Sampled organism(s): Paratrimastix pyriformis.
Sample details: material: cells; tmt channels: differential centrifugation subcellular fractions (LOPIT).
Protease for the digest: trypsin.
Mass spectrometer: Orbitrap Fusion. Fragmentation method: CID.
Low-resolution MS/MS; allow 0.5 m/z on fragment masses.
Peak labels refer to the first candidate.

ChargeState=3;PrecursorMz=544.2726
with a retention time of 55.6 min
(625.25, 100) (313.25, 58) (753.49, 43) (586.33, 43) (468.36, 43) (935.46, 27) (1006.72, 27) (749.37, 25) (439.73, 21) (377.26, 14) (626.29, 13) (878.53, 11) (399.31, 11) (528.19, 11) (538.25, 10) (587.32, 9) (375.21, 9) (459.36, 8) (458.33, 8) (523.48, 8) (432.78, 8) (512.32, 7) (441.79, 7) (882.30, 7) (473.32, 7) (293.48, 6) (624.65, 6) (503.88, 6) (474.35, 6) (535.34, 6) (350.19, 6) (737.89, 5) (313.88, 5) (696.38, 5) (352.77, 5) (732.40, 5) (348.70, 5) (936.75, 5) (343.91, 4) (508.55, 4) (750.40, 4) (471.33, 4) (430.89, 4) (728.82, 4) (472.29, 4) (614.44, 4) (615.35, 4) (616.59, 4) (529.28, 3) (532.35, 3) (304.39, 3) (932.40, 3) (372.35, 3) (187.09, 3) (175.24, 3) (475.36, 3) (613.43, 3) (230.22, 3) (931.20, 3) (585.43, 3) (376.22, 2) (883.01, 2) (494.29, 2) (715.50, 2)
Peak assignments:
y1 175.24
y3 399.31
y4 528.19
y5 625.25
y5(2+) 313.25
y6 696.38
y6(2+) 348.70
y7 753.49
y7(2+) 377.26
y8 882.30
y8(2+) 441.79
b2 458.33
b3 586.33
b4 749.37
b4(2+) 375.21
b5 878.53
b5(2+) 439.73
b6 935.46
b6(2+) 468.36
b7 1006.72
b11(2+) 728.82
b4-NH3 732.40
precursor-H2O(3+) 538.25
y4 iso1 529.28
y5 iso1 626.29
b4 iso1 750.40
Proposed peptide: [TMT6plex]-LDQYEGAPESHR
Certainty: firm
Formula: C67[13C]4H108N19[15N]O24
Error: +0.6 ppm
Matched intensity: 75%
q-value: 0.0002
Order taken from the database: L1-D2, S10-H11